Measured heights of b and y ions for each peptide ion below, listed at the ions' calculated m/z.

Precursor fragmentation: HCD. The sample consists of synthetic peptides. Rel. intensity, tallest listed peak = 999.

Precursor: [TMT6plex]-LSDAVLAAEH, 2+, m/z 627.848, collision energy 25
BEGIN PEAKS
(156.077 999) = y1
(285.119 250) = y2
(343.254 80) = b1
(356.156 170) = y3
(427.194 140) = y4
(540.278 60) = y5
(545.313 140) = b3
(616.350 80) = b4
(710.383 50) = y7
(715.419 230) = b5
(828.503 160) = b6
(899.540 170) = b7
(970.577 190) = b8
(1099.620 400) = b9
END PEAKS

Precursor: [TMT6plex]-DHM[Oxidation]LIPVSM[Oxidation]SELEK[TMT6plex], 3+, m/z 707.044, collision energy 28
BEGIN PEAKS
(309.705 10) = y3²⁺
(315.149 380) = b3²⁺
(345.197 20) = b1
(371.691 999) = b4²⁺
(376.276 280) = y1
(428.233 629) = b5²⁺
(476.760 120) = b6²⁺
(482.256 60) = b2
(491.260 40) = y6²⁺
(505.318 440) = y2
(526.294 120) = b7²⁺
(534.776 70) = y7²⁺
(569.810 50) = b8²⁺
(618.402 430) = y3
(632.836 949) = y9²⁺
(643.328 50) = b9²⁺
(686.844 50) = b10²⁺
(689.378 30) = y10²⁺
(742.376 270) = b4
(747.445 160) = y4
(751.365 160) = b11²⁺
(807.907 60) = b12²⁺
(834.477 320) = y5
(855.460 989) = b5
(872.428 50) = b13²⁺
(981.512 80) = y6
(1051.581 110) = b7
(1068.544 190) = y7
(1138.613 20) = b8
(1167.613 20) = y8
(1264.666 340) = y9
END PEAKS

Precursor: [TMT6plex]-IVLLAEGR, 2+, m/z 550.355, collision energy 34
BEGIN PEAKS
(175.119 190) = y1
(232.140 999) = y2
(343.254 380) = b1
(361.183 30) = y3
(432.220 80) = y4
(442.323 280) = b2
(545.304 120) = y5
(555.407 450) = b3
(658.388 210) = y6
(668.491 430) = b4
(739.528 400) = b5
(757.457 470) = y7
(868.570 440) = b6
(925.592 100) = b7
END PEAKS